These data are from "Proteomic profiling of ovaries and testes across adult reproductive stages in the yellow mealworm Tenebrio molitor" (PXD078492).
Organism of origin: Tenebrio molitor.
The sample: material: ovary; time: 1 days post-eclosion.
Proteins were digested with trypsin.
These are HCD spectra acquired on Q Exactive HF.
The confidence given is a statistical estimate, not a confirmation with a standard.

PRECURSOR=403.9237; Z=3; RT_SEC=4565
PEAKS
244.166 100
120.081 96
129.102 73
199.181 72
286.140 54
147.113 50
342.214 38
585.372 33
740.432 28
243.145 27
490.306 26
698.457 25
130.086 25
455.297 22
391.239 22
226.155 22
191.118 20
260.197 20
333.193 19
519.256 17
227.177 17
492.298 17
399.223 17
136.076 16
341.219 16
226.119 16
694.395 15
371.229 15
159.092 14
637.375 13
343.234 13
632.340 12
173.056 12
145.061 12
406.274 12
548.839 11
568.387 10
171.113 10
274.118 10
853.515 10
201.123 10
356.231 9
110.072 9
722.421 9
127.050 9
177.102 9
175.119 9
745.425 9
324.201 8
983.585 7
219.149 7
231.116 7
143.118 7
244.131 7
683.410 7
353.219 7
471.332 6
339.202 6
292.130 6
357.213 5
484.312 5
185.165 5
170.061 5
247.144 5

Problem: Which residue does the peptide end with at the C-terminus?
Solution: K (lysine).

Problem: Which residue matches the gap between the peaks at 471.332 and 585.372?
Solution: Measured gap 114.040 versus residue mass 114.043: a match to asparagine (N).

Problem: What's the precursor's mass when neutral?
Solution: 1208.749 Da, calculated as (m/z − 1.00728) × 3.

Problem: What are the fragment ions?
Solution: y1 +K at 147.113, y2 +P at 244.166, y3 +V at 343.234, y4 +K at 471.332, y5 +N at 585.372, y6 +I at 698.457, y7²⁺ +L at 406.274, y9 +GD at 983.585, y9²⁺ at 492.298, y10²⁺ +L at 548.839, b2 +IL at 227.177, b4 +GD at 399.223, y1-H2O at 129.102, y1-NH3 at 130.086, y2-H2O at 226.155, y6-NH3²⁺ at 341.219, a2 at 199.181, a4 at 371.229, int(LGD) at 286.140, int(NKV) at 342.214, int(INK) at 356.231, int(INKV) at 455.297

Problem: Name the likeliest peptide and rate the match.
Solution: ILGDLINKVPK
Assignment confidence: 99%
Runners-up: n/a

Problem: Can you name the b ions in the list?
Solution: b2 and b4.